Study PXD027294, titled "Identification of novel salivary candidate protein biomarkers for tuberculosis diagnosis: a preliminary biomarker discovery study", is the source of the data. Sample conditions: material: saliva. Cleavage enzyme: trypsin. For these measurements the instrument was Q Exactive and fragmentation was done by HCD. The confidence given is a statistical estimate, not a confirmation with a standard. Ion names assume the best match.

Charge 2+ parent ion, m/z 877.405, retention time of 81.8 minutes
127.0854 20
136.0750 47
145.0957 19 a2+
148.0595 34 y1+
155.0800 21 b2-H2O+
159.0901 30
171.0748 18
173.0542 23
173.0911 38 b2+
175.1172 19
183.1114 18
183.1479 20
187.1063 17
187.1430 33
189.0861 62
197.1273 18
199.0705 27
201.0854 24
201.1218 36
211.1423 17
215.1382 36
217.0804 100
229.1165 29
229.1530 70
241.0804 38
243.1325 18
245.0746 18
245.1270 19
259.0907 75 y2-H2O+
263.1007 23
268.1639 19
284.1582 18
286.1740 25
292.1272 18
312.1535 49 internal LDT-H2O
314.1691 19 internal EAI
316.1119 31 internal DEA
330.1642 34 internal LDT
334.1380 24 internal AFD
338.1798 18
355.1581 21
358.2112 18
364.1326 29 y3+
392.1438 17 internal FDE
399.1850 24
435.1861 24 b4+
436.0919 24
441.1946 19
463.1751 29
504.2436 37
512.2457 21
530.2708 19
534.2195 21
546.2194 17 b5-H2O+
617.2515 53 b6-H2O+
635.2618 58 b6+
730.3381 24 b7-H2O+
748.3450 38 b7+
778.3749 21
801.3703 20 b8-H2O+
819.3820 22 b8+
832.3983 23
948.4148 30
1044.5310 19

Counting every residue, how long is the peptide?
16 amino acid residues.

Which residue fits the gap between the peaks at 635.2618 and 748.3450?
A residue mass of 113.0841, that of leucine or isoleucine (L/I), matches the observed gap of 113.0832.

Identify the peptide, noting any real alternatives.
TAFDEAIAELDTLSEE - high

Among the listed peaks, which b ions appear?
b2, b4, b6, b7 and b8.

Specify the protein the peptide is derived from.
14-3-3 protein zeta/delta (YWHAZ, P63104), residues 194 to 209.